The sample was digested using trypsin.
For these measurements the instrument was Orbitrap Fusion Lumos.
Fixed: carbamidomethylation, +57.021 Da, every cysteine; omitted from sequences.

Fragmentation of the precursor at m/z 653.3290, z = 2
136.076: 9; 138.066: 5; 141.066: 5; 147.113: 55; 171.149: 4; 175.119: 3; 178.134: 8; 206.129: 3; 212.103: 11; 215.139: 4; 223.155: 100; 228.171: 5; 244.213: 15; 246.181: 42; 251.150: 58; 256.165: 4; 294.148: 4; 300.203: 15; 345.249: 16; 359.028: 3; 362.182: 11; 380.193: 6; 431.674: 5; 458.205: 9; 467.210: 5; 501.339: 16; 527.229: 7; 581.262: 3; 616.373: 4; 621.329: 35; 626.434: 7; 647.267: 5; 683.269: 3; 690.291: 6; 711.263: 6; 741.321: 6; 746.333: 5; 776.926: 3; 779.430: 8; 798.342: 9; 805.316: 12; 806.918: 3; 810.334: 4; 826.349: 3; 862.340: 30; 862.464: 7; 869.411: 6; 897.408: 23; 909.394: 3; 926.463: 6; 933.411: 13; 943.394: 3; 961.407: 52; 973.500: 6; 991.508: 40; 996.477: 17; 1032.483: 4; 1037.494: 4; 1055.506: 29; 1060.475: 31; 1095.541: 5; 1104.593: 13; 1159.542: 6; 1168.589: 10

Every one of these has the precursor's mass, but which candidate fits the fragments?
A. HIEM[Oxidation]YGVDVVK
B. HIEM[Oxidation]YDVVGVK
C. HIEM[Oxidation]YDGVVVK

C
Per candidate, the matched b and y ions number 15 for A, 15 for B and 18 for C.

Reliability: 99%
Fragment ions:
- 136.076: imm. Y
- 147.113: y1+
- 223.155: a2+
- 228.171: y2-H2O+
- 246.181: y2+
- 251.150: b2+
- 256.165: int. GVV
- 345.249: y3+
- 362.182: b3-H2O+
- 380.193: b3+
- 431.674: b7++
- 501.339: y5+
- 527.229: b4+
- 621.329: precursor-CH4SO++
- 690.291: b5+
- 741.321: b6-CH4SO+
- 779.430: y7+
- 798.342: b7-CH4SO+
- 805.316: b6+
- 862.340: b7+
- 862.464: y8-CH4SO+
- 897.408: b8-CH4SO+
- 926.463: y8+
- 933.411: a8+
- 943.394: b8-H2O+
- 961.407: b8+
- 991.508: y9-CH4SO+
- 996.477: b9-CH4SO+
- 1032.483: a9+
- 1037.494: y9-H2O+
- 1055.506: y9+
- 1060.475: b9+
- 1095.541: b10-CH4SO+
- 1104.593: y10-CH4SO+
- 1159.542: b10+
- 1168.589: y10+